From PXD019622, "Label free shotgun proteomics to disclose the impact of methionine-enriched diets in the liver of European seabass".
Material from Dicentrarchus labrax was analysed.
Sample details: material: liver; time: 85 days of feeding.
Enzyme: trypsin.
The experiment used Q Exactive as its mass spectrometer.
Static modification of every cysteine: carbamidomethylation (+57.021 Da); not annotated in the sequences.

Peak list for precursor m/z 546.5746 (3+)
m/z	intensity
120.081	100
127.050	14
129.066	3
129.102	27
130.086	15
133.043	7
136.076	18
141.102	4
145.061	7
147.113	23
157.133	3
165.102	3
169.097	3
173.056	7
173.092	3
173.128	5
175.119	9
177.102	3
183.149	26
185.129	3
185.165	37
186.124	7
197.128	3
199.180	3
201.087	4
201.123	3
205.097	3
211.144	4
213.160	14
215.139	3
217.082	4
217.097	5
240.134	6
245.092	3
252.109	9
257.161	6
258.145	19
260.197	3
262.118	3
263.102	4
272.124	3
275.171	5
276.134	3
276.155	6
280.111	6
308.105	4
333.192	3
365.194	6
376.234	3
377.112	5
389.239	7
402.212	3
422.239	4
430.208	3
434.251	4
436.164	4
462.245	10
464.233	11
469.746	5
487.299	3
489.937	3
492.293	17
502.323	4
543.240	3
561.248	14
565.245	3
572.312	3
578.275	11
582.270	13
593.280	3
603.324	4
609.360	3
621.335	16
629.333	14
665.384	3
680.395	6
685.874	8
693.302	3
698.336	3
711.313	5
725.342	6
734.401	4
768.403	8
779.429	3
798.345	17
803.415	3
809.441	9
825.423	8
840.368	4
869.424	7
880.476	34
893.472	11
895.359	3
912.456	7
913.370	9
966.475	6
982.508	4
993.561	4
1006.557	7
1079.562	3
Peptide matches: {"KGFMNFDSECFQK": "99%"}
Calculated mass: 1636.7014 Da | Share of listed intensity explained: 40% | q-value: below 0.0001
Peak annotations:
Imm-F	120.081
y1-H2O	129.102
y1-NH3	130.086
Imm-C(cam)	133.043
y1	147.113
b2-NH3	169.097
b2	186.124
y2-H2O	257.161
y2-NH3	258.145
y2	275.171
b3	333.192
int SEC	377.112
y3	422.239
int CFQ	436.164
b4	464.233
b5-NH3	561.248
y4-NH3	565.245
b5	578.275
y4	582.270
y5-H2O	693.302
y5	711.313
b6	725.342
y6	798.345
b7	840.368
y7-H2O	895.359
y7	913.370
Further peaks fit a co-eluting peptide: GDPIGGHINNYLLEK, 3+, precursor 547.28. Ions: b2 173.056, y2 276.155, y3 389.239, y4 502.323, y5 665.384, y6 779.429, y7 893.472, y8 1006.557